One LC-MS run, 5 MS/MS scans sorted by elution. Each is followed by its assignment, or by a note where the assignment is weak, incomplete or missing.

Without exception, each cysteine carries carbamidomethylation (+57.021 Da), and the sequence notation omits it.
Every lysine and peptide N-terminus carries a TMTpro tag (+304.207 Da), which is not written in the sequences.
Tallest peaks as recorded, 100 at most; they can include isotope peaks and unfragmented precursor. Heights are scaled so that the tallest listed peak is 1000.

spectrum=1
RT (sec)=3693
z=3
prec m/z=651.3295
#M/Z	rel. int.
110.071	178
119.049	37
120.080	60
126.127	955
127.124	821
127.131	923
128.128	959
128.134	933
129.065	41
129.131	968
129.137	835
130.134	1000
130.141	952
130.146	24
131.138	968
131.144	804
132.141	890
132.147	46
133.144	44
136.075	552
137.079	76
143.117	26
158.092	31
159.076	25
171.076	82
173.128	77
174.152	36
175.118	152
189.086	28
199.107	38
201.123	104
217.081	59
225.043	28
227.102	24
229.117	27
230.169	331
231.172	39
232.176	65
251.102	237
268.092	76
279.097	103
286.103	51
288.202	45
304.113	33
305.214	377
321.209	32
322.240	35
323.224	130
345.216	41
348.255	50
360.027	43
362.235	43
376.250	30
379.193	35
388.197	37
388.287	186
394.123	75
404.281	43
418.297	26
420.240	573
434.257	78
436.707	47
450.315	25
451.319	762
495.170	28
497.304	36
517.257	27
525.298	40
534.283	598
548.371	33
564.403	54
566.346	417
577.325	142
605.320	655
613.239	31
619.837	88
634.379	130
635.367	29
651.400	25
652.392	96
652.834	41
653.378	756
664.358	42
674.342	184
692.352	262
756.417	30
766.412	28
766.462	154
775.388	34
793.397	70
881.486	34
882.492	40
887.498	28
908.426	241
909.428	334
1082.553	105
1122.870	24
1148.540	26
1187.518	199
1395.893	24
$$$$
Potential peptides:
  N[+0.9840]NASTDYDLSDK (0.98)
Modified residues: deamidation on N1; Matched intensity: 83%; Order not shown by the fragments: none
Fragment ions: 451.319 (y1), 566.346 (y2), 653.378 (y3), 766.462 (y4), 881.486 (y5), 420.240 (b1), 534.283 (b2), 605.320 (b3), 692.352 (b4), 793.397 (b5), 908.426 (b6), 635.367 (y3-H2O), 517.257 (b2-NH3), 775.388 (b5-H2O), 577.325 (a3), 664.358 (a4), 159.076 (internal-AS), 171.076 (internal-ST-H2O), 173.128 (internal-LS-CO), 189.086 (internal-ST), 201.123 (internal-LS), 217.081 (internal-TD), 229.117 (internal-DL), 251.102 (internal-DY-CO), 279.097 (internal-DY), 286.103 (internal-STD-H2O), 304.113 (internal-STD), 394.123 (internal-DYD), 495.170 (internal-TDYD), 136.075 (Y immonium), 305.214 (cleaved tag), 126.127 (reporter ion), 127.124 (reporter ion), 127.131 (reporter ion), 128.128 (reporter ion), 128.134 (reporter ion), 129.131 (reporter ion), 129.137 (reporter ion), 130.134 (reporter ion), 130.141 (reporter ion), 130.146 (reporter ion), 131.138 (reporter ion), 131.144 (reporter ion), 132.141 (reporter ion), 132.147 (reporter ion), 133.144 (reporter ion), 137.079 (Y immonium iso1)

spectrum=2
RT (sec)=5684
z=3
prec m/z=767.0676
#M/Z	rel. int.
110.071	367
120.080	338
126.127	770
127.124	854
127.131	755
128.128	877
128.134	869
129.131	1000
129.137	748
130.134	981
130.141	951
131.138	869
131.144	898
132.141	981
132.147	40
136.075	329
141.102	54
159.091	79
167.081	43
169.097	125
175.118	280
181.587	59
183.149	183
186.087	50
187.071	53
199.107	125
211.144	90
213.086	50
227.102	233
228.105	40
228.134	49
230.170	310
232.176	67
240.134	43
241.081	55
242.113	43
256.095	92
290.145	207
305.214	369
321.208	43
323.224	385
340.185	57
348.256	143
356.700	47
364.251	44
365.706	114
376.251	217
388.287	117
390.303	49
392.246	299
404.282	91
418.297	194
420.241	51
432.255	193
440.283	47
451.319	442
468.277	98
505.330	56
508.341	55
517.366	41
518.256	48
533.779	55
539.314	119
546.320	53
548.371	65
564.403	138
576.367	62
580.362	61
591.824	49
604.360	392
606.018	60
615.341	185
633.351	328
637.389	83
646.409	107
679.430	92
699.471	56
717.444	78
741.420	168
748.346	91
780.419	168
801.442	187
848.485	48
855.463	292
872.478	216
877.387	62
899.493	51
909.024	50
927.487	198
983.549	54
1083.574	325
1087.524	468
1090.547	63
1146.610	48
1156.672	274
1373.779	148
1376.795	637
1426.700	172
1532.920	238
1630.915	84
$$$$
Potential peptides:
  SPGSPAAPELPIETELDDR as its M+1 isotope (0.99)
Modified residues: only the fixed ones; Matched intensity: 59%; Organism: Mus musculus; Order not shown by the fragments: P2-G3, P5-A6, P8-L10, P11-I12, T14-E15, L16-D17
Fragment ions: 175.118 (y1), 290.145 (y2), 518.256 (y4), 748.346 (y6), 877.387 (y7), 1087.524 (y9), 1426.700 (y12), 392.246 (b1), 546.320 (b3), 633.351 (b4), 801.442 (b6), 872.478 (b7), 615.341 (b4-H2O), 364.251 (a1), 240.134 (internal-PAA), 242.113 (internal-PGS), 340.185 (internal-PEL), 305.214 (cleaved tag), 126.127 (reporter ion), 127.124 (reporter ion), 127.131 (reporter ion), 128.128 (reporter ion), 128.134 (reporter ion), 129.131 (reporter ion), 129.137 (reporter ion), 130.134 (reporter ion), 130.141 (reporter ion), 131.138 (reporter ion), 131.144 (reporter ion), 132.141 (reporter ion), 132.147 (reporter ion)

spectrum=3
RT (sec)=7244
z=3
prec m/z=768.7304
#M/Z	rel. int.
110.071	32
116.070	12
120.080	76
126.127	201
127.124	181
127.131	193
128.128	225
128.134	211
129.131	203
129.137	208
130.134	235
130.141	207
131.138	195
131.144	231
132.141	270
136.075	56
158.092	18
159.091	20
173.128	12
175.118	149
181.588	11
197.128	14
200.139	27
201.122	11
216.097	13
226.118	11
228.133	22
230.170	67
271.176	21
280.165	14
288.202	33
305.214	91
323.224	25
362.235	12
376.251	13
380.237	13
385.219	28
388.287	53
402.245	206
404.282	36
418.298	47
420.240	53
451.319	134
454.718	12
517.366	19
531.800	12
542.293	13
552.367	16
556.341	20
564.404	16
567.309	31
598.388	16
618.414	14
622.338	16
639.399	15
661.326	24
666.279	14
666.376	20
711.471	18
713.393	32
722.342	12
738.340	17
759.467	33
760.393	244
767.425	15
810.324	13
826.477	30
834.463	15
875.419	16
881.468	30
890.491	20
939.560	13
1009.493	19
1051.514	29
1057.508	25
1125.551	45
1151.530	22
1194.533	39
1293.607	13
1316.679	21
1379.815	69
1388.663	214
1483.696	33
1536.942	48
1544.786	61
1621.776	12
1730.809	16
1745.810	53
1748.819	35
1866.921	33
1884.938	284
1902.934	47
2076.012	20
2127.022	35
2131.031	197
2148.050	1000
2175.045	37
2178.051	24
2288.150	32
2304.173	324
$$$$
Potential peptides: unidentified

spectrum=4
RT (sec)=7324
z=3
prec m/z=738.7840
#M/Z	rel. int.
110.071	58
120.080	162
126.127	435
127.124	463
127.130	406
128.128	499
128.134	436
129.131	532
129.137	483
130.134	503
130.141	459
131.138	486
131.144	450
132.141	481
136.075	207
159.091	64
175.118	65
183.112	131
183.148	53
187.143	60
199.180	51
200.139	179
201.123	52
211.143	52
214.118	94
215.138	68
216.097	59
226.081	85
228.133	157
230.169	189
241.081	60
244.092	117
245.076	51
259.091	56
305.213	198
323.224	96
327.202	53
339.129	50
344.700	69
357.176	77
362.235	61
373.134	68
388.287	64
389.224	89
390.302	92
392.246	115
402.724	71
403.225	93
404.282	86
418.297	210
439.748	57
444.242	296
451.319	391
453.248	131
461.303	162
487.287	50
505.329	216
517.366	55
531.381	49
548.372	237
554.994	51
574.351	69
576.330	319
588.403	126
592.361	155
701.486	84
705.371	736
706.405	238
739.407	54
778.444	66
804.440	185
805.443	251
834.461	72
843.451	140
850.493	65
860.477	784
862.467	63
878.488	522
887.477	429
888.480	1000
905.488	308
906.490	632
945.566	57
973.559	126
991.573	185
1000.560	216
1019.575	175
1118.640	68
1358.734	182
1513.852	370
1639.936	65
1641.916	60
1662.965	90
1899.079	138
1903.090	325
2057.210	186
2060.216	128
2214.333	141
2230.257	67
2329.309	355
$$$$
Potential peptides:
  ILGIPVIITEQYPK with a sodium ion in place of a proton (+21.982 Da); the site is not settled (0.40)
Fragment ions: 451.319 (y1), 548.372 (y2), 1513.852 (y10), 418.297 (b1), 531.381 (b2), 588.403 (b3), 701.486 (b4), 390.302 (a1), 2214.333 (precursor), 136.075 (Y immonium), 305.213 (cleaved tag), 126.127 (reporter ion), 127.124 (reporter ion), 127.130 (reporter ion), 128.128 (reporter ion), 128.134 (reporter ion), 129.131 (reporter ion), 129.137 (reporter ion), 130.134 (reporter ion), 130.141 (reporter ion), 131.138 (reporter ion), 131.144 (reporter ion), 132.141 (reporter ion)

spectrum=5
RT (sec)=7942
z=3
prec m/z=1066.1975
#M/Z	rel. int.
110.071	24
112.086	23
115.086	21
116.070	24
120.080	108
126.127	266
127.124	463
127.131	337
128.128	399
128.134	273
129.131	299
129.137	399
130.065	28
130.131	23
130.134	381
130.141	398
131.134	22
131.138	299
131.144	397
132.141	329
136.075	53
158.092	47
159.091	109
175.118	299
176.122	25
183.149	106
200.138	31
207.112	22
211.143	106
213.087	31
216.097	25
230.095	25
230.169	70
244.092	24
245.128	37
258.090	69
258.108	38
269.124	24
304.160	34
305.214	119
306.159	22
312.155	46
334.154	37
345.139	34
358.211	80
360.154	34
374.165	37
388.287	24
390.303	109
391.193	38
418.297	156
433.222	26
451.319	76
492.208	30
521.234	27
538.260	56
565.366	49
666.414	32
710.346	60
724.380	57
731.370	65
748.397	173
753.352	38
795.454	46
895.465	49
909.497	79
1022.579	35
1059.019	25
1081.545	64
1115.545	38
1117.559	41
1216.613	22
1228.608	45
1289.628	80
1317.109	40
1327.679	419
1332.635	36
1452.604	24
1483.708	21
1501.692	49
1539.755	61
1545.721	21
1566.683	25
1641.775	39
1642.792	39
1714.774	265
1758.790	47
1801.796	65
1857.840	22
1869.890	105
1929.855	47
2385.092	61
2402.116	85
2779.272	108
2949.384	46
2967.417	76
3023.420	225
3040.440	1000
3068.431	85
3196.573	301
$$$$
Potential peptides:
  IFTENIVEQPCPDVFWFPIFSER, carrying a sodium ion in place of a proton (+21.982 Da) at an undetermined site (0.90)
Organism: Mus musculus
Fragment ions: 175.118 (y1), 304.160 (y2), 391.193 (y3), 538.260 (y4), 748.397 (y6), 895.465 (y7), 1081.545 (y8), 1228.608 (y9), 1327.679 (y10), 1539.755 (y12), 2402.116 (y19), 2779.272 (y22), 418.297 (b1), 565.366 (b2), 666.414 (b3), 795.454 (b4), 909.497 (b5), 1022.579 (b6), 1869.890 (b13), 158.092 (y1-NH3), 374.165 (y3-NH3), 521.234 (y4-NH3), 731.370 (y6-NH3), 2385.092 (y19-NH3), 390.303 (a1), 3196.573 (precursor), 312.155 (internal-PDV), 345.139 (internal-TEN), 358.211 (internal-FPI), 433.222 (internal-VFW), 492.208 (internal-FTEN), 112.086 (R-NH3 immonium), 120.080 (F immonium), 159.091 (W immonium), 305.214 (cleaved tag), 126.127 (reporter ion), 127.124 (reporter ion), 127.131 (reporter ion), 128.128 (reporter ion), 128.134 (reporter ion), 129.131 (reporter ion), 129.137 (reporter ion), 130.131 (reporter ion), 130.134 (reporter ion), 130.141 (reporter ion), 131.134 (reporter ion), 131.138 (reporter ion), 131.144 (reporter ion), 132.141 (reporter ion), 176.122 (y1 iso1)

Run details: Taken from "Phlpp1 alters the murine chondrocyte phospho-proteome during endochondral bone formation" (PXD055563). Species sampled: Mus musculus. Digest: trypsin. Spectra from Orbitrap Fusion Lumos.